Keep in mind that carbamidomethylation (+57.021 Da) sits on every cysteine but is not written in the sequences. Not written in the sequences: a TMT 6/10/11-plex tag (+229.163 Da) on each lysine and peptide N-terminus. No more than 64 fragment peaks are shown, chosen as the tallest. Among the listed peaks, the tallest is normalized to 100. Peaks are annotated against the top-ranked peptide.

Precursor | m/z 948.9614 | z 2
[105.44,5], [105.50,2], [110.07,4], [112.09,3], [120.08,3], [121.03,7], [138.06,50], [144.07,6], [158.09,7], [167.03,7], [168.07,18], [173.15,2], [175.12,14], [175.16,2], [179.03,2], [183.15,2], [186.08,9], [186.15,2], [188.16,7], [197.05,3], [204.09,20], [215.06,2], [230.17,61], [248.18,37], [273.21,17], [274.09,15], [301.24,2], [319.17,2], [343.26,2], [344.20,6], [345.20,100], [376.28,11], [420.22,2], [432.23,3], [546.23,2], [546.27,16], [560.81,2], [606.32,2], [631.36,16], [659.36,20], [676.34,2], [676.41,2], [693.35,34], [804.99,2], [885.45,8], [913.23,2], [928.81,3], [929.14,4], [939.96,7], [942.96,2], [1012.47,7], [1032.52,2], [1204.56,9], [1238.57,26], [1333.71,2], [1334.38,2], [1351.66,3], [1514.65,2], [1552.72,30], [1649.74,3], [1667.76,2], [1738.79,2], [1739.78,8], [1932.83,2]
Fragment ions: immonium R-NH3 (112.09); immonium F (120.08); y1-NH3 (158.09); y1 (175.12); intact tag (230.17); y3 (319.17); b1 (345.20); y4 (420.22); b2 (432.23); b3 (546.27); y6 (606.32); a4 (631.36); b4 (659.36); y7 (693.35); b6 (885.45); precursor-H2O 2+ (939.96); y10 (1012.47); b7 (1032.52); b9 (1204.56); y12 (1238.57); y13 (1351.66); y15 (1552.72)
Likeliest peptide: N(deam)SNLPEFGDSVSTGSR [99%]
Elemental formula: C76[13C]4H126N21[15N]O31 | Monoisotopic mass: 1895.9064 Da | Matched intensity: 57% | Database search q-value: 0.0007 | Protein: Talin 1 (TLN1, I3K0F0) | Position in protein: 1424-1439 | Order not fixed by the main ion series: P5-E6, G8-D9, V11-S12, G14-S15

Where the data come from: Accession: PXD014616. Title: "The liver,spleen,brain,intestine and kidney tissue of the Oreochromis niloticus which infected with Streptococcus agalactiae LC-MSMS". The origin of the sample is Oreochromis niloticus niloticus. The peptides result from digestion with trypsin. Mass spectrometer Q Exactive, fragmentation HCD.